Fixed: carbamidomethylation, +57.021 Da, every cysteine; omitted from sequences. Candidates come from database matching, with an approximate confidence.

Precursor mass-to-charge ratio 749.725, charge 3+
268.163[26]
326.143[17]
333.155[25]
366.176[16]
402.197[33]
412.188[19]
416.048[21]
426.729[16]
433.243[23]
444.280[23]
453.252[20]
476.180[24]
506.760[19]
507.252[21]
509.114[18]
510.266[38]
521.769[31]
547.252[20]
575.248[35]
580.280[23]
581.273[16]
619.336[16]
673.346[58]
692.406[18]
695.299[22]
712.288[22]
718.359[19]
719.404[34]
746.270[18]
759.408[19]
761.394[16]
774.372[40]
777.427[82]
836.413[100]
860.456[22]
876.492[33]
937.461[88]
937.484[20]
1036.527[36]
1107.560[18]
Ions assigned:
y4: 444.280
y7: 673.346
y8: 836.413
y9: 937.461
y10: 1036.527
y11: 1107.560
b7: 774.372
internal-GPL: 268.163
internal-PVQQG: 510.266
Rank 1: YTPVQQGPLGVAVTYGGDSIPK (good, 90%)
Modified residues: none; Formula: C102H159N25O32; Calculated mass: 2246.1583 Da; Matched intensity: 37%; Bond coverage: 7 of 21; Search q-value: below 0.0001

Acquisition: Cleavage enzyme: trypsin. Data acquired on timsTOF Pro.